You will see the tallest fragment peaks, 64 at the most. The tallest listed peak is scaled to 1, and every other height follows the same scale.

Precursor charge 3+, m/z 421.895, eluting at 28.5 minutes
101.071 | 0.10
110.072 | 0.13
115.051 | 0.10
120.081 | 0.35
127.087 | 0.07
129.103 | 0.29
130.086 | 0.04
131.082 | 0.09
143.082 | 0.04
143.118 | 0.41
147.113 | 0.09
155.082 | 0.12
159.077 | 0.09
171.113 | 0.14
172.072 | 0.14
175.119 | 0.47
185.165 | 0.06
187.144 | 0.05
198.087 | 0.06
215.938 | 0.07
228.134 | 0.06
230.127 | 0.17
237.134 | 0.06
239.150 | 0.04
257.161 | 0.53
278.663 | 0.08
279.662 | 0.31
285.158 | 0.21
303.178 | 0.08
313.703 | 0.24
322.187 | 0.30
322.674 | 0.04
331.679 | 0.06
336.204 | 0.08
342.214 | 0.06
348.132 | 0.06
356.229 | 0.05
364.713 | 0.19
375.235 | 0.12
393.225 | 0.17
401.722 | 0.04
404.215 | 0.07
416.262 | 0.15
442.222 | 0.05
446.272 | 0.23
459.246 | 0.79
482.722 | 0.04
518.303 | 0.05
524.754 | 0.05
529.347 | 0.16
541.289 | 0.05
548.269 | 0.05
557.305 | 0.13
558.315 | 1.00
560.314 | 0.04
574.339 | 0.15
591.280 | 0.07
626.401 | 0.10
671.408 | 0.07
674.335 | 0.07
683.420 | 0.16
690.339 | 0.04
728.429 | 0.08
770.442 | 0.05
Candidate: FKEEGVQATVR (confidence 98%)
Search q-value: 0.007
Species: Ectocarpus siliculosus
Measured neutral mass: 1262.663 Da
Order not shown by the fragments: F1-G5, T9-V10
Ions assigned: y1 at 175.119, y3 at 375.235, y4 at 446.272, y5 at 574.339, b5 at 591.280, b6 at 690.339, y2-NH3 at 257.161, y5-NH3 at 557.305, y5-H2O++ at 278.663, int. GVQ at 285.158, imm Q at 101.071, imm F at 120.081
Looks chimeric with: ASGPLIQR, 2+, precursor 421.25. Ions: b2 at 159.077, y2 at 303.178, y3 at 416.262, y4 at 529.347, y5 at 626.401, y6 at 683.420

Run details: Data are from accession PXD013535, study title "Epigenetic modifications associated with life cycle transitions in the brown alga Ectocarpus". Sampled organism(s): Ectocarpus siliculosus. Sample details: strain: Ec32; material: histones from isolated nuclei; extract: acid-extracted histones, SDS-PAGE gel band, protease digest. Cleaved with trypsin. Instrument and fragmentation method: Q Exactive HF-X, HCD.